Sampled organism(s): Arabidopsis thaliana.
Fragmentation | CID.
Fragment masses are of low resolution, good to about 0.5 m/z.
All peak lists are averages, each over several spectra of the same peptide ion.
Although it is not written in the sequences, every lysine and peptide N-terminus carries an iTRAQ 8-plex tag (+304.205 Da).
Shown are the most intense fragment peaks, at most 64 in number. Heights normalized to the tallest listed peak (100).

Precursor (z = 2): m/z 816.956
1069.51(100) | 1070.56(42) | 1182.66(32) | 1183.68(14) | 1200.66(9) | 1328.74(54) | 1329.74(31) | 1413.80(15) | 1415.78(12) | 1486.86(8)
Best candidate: EQSFSADLK
Reliability: 0.90
Mods: only the fixed ones
Formula: C58[13C]14H117N17[15N]2O23
Share of listed intensity explained: 59%
Source protein: RNA-binding protein CP29B, chloroplastic (CP29B, Q9ZUU4)
Protein's organism: Arabidopsis thaliana
Residues the ladder does not order: E1-D7
Ions assigned:
1069.51	b7
1182.66	b8
1070.56	b7 isotope
1183.68	b8 isotope